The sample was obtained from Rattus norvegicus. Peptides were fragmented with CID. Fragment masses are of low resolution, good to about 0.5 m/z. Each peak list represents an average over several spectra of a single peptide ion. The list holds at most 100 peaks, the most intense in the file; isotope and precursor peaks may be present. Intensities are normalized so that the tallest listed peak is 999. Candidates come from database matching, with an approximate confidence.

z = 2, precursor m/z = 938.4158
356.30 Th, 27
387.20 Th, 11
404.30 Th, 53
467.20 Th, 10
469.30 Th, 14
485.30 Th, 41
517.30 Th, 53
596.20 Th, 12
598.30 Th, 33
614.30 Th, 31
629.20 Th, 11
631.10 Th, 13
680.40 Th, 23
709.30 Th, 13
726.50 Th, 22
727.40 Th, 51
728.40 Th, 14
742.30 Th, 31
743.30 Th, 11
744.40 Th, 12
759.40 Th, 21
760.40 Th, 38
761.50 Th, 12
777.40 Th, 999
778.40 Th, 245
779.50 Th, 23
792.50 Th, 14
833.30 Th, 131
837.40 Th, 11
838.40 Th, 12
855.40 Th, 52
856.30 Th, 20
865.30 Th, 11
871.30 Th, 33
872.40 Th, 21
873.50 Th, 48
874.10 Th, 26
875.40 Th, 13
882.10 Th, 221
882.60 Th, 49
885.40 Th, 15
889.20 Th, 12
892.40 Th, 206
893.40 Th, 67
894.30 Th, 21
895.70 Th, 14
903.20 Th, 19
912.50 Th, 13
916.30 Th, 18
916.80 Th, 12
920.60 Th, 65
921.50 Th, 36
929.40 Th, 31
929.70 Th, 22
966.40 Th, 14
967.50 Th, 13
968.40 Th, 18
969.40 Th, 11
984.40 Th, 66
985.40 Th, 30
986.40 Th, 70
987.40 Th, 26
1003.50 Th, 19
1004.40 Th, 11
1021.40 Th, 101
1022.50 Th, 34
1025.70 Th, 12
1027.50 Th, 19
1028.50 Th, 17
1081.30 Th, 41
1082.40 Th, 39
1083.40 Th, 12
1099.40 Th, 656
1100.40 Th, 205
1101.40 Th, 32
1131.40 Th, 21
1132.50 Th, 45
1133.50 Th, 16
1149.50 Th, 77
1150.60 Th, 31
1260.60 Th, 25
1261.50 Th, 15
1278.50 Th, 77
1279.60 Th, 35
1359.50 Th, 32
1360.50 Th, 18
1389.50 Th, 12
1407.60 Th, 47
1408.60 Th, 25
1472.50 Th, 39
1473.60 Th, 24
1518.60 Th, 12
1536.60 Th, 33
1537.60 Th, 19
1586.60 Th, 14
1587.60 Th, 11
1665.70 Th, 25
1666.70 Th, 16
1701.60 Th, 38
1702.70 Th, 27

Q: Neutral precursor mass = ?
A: Take the m/z, subtract 1.00728, multiply what remains by 2, and you get 1874.817 Da.

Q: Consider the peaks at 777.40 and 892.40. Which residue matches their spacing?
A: Spacing 115.00 -> aspartate (D), residue mass 115.03.

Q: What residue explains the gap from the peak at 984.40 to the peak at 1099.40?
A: The match is aspartate (D): gap 115.00, residue mass 115.03.

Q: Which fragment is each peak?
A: 404.30 -> y3 +NDR, 517.30 -> y4 +L, 680.40 -> y5 +Y, 777.40 -> y6 +P, 892.40 -> y7 +D, 1021.40 -> y8 +E, 1149.50 -> y9 +Q, 1278.50 -> y10 +E, 1407.60 -> y11 +E, 1536.60 -> y12 +E, 1665.70 -> y13 +E, 833.30 -> y13++, 882.10 -> y14++ +P, 598.30 -> b5, 727.40 -> b6 +E, 855.40 -> b7 +Q, 984.40 -> b8 +E, 1099.40 -> b9 +D, 1359.50 -> b11 +PY, 1472.50 -> b12 +L, 1701.60 -> b14 +ND, 759.40 -> y6-H2O, 1131.40 -> y9-H2O, 1132.50 -> y9-NH3, 1260.60 -> y10-H2O, 929.40 -> p-H2O++, 728.40 -> b6 isotope, 778.40 -> y6 isotope, 856.30 -> b7 isotope, 893.40 -> y7 isotope, 985.40 -> b8 isotope, 1022.50 -> y8 isotope, 1100.40 -> b9 isotope, 1133.50 -> y9-NH3 isotope, 1150.60 -> y9 isotope, 1279.60 -> y10 isotope, 1360.50 -> b11 isotope, 1408.60 -> y11 isotope, 1473.60 -> b12 isotope, 1537.60 -> y12 isotope, 1666.70 -> y13 isotope, 1702.70 -> b14 isotope

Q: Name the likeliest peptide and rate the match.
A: IPEEEEQEDPYLNDR
Probability: 0.99

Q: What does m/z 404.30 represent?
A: It is y3 at m/z 404.30: the last 3 residues (NDR), charge 1+.

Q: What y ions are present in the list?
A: y3, y4, y5, y6, y7, y8, y9, y10, y11, y12, y13 and y14.